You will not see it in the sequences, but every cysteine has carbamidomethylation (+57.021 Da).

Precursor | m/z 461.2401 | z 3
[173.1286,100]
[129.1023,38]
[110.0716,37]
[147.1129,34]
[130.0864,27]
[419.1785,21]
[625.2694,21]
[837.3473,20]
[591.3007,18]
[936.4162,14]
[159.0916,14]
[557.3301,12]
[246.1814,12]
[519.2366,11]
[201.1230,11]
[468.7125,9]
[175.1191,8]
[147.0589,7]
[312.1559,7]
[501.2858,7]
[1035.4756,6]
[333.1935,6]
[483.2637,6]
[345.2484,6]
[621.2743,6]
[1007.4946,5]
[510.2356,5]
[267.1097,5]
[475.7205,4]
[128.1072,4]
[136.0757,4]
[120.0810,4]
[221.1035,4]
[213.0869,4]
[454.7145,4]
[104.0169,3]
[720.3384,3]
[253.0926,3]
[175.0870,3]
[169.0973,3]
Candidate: SLSEHRDPDVVK, probability 0.99
Theoretical neutral mass: 1380.6997 Da
Share of listed intensity explained: 64%
Cleavages seen: 6 of 11
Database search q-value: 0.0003
Residues whose order the peaks leave open: S1-L2, S3-E4, H5-D7, P8-D9
Assignments:
110.0716	imm. H
129.1023	y1-H2O
130.0864	y1-NH3
147.1129	y1
173.1286	y3 2+
201.1230	b2
213.0869	internal DP
246.1814	y2
267.1097	internal EH
312.1559	internal PDV
345.2484	y3
483.2637	y8 2+
510.2356	b9-H2O 2+
519.2366	b9 2+
557.3301	y5
591.3007	y10 2+

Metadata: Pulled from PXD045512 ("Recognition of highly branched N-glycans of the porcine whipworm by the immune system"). Taxon: Trichuris suis. Digestion was done with trypsin. The mass spectrometer was Q Exactive.